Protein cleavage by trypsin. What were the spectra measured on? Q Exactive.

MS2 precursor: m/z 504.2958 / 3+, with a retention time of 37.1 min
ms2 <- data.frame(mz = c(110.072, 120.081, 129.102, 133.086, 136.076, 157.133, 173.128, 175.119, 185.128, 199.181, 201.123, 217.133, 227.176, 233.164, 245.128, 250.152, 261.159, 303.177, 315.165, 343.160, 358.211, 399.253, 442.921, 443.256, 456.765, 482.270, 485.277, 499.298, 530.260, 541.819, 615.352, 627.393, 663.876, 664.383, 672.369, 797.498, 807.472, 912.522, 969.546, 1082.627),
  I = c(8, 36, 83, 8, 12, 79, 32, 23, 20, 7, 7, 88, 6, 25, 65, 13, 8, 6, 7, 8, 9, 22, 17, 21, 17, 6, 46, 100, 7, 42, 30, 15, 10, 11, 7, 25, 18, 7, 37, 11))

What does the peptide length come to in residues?
The peptide is 14 residues long.

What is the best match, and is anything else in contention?
ALPFIGDGLKPVQR (99%)

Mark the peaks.
y1 (175.119), y2 (303.177), y4 (499.298), y4++ (250.152), y5 (627.393), y7 (797.498), y7++ (399.253), y8 (912.522), y8++ (456.765), y9 (969.546), y9++ (485.277), y10 (1082.627), y10++ (541.819), y11++ (615.352), y12++ (663.876), y12+++ (442.921), b2 (185.128), y4-NH3 (482.270), a2 (157.133), internal PF-CO (217.133), internal FI-CO (233.164), internal PF (245.128), internal FI (261.159), internal IGDG (343.160), internal LPF (358.211), internal PFIGD (530.260), Imm-F (120.081), y12+++ isotope (443.256), y12++ isotope (664.383)